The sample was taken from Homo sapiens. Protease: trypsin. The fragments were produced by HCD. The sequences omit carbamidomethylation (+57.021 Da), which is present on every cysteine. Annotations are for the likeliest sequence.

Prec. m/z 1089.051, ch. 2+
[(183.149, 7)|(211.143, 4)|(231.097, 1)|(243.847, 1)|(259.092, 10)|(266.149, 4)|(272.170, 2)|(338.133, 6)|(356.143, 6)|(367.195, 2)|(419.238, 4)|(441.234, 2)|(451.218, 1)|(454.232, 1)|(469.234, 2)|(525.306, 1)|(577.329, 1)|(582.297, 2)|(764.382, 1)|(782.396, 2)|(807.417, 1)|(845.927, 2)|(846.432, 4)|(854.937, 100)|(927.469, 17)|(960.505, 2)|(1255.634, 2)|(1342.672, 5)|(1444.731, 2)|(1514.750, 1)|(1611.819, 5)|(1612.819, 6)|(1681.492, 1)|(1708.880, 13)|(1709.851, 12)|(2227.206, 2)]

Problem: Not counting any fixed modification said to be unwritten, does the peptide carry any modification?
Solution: No, there is none to report.

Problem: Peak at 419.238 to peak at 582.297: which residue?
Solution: Gap: 163.059 | Match: tyrosine (Y) | Residue mass: 163.063

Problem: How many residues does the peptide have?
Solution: A total of 19 residues.

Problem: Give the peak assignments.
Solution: y2 at 272.170, y3 at 419.238, y4 at 582.297, y7 at 927.469, y10 at 1255.634, y11 at 1342.672, y13 at 1514.750, y14 at 1611.819, y15 at 1708.880, y15++ at 854.937, b2 at 259.092, b3 at 356.143, b4 at 469.234, y15-H2O++ at 845.927, y15-NH3++ at 846.432, b3-H2O at 338.133, b4-H2O at 451.218, a2 at 231.097, a4 at 441.234, PL-CO internal at 183.149, PL internal at 211.143, PPA internal at 266.149, PPAT internal at 367.195, PLPPAT internal at 577.329, y14 isotope at 1612.819

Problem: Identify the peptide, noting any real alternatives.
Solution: EEPLPPATSQSIPTFYFPR
Match confidence: 0.99

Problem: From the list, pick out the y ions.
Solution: y2, y3, y4, y7, y10, y11, y13, y14 and y15.

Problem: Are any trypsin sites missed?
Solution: None present.